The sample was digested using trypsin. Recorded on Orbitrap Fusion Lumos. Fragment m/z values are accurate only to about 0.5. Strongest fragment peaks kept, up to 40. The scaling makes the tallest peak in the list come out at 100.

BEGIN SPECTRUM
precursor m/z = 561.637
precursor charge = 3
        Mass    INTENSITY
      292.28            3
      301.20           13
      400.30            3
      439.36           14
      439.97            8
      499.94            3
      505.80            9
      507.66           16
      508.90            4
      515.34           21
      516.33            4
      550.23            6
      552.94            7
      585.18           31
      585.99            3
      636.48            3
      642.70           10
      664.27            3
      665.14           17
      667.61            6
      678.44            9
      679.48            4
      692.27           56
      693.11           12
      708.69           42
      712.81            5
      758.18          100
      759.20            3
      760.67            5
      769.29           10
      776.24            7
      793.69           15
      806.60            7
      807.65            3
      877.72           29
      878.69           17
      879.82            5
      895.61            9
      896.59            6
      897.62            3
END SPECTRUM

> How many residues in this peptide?
Residue count: 13.

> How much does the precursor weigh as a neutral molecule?
From (m/z − 1.00728) × 3 we get 1681.889 Da.

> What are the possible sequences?
YHVDYKPLFYPLK
P(correct): 0.99

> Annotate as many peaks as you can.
{"667.61": "y5", "877.72": "y7", "439.36": "y7++", "585.18": "y9++", "642.70": "y10++", "692.27": "y11++", "301.20": "b2", "400.30": "b3", "515.34": "b4", "678.44": "b5", "806.60": "b6", "664.27": "b10++", "769.29": "b12++", "516.33": "b4 isotope", "679.48": "b5 isotope", "807.65": "b6 isotope", "878.69": "y7 isotope"}

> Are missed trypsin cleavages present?
Count: 0.